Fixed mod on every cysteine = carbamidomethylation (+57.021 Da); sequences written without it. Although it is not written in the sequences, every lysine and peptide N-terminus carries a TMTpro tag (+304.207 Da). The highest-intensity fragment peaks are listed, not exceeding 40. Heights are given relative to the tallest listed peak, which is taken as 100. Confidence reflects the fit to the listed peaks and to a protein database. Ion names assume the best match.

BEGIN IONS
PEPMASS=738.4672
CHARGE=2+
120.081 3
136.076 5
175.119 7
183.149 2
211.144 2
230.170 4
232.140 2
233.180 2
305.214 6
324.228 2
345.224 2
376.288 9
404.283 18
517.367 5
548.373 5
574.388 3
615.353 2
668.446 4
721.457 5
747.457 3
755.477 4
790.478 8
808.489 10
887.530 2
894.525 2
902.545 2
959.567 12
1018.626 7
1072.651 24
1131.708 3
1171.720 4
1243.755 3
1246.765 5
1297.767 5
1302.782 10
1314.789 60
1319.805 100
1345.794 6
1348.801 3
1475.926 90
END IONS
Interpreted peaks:
- 1475.926: precursor
- 1072.651: y10
- 404.283: b1
- 959.567: y9
- 808.489: b5
- 376.288: a1
- 790.478: b5-H2O
- 175.119: y1
- 1018.626: b7
- 305.214: tag ion
- 517.367: b2
- 721.457: b4
- 668.446: y6
- 755.477: y7
- 120.081: imm(F)
- 574.388: b3
- 1131.708: b8
- 324.228: internal PII
- 902.545: y8
- 232.140: y2
- 345.224: y3
- 887.530: b6-H2O
First choice: VLGFSPIIIGR
Conf.: 99%
Formula: C64[13C]7H119N15[15N]2O16
Calculated mass: 1474.9196 Da
Mass error: +0.2 ppm
Backbone bonds with an ion: 9 of 10
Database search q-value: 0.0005
Observed mass: 1474.920 Da

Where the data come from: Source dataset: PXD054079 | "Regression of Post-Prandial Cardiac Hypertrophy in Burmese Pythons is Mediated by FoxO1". Taxonomy: Python bivittatus. Sample conditions: material: heart ventricle tissue; mixed: pooled feeding timepoints (TMT multiplex). Proteolytic enzyme: trypsin. MS instrument: Q Exactive HF-X. Peaks come from MaxQuant's processed lists, in which most multiply charged fragments are given as 1+.